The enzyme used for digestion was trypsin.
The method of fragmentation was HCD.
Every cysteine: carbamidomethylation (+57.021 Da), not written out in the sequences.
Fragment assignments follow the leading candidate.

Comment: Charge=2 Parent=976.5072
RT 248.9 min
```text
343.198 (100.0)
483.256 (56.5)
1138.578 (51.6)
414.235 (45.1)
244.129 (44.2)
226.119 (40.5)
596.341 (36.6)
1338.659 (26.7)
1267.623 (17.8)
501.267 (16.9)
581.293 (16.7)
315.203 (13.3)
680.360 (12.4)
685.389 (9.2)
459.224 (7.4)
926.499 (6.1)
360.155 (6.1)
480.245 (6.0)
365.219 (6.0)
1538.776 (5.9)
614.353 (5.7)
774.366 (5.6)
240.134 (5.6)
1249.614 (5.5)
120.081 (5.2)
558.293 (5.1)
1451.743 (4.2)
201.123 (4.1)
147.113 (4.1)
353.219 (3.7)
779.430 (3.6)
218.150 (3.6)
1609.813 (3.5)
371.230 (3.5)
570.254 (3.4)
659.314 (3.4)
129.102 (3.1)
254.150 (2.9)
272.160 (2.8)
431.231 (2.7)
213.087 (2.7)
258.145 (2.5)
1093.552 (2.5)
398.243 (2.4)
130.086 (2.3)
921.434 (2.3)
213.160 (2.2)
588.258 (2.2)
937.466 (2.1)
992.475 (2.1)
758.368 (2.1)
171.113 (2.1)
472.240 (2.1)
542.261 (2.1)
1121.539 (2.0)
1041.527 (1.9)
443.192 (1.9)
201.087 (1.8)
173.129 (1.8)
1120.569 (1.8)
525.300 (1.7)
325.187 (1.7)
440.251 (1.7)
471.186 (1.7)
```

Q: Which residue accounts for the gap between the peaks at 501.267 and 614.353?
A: Observed 113.086, residue mass 113.084, matched to leucine or isoleucine (L/I).

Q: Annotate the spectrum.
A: 120.081 imm F, 129.102 y1-18, 130.086 y1-17, 147.113 y1, 171.113 internal VA, 201.087 internal AE, 201.123 y2-17, 213.087 internal PD, 213.160 internal LV, 218.150 y2, 226.119 b2-18, 240.134 internal VAS-18, 244.129 b2, 254.150 internal ASL-18, 258.145 internal VAS, 272.160 internal ASL, 315.203 a3, 325.187 b3-18, 343.198 b3, 360.155 internal PDF, 365.219 y3, 371.230 internal LVAS, 414.235 b4, 459.224 internal PDFV, 480.245 y4, 483.256 b5-18, 501.267 b5, 558.293 internal PDFVV, 581.293 y5, 596.341 b6-18, 614.353 b6, 680.360 y6, 685.389 b7, 779.430 y7, 926.499 y8, 1041.527 y9, 1120.569 y10-18, 1138.578 y10, 1249.614 y11-18, 1267.623 y11, 1338.659 y12, 1451.743 y13, 1538.776 y14, 1609.813 y15

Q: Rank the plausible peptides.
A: [+43.0058]-SLVASLAEPDFVVTDFAK
Chance of being right: 99%

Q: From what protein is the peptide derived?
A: Ubiquitin-like modifier-activating enzyme 1 (UBA1, P22314), residues 305 to 322.

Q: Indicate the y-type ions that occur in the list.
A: y1, y2, y3, y4, y5, y6, y7, y8, y9, y10, y11, y12, y13, y14 and y15.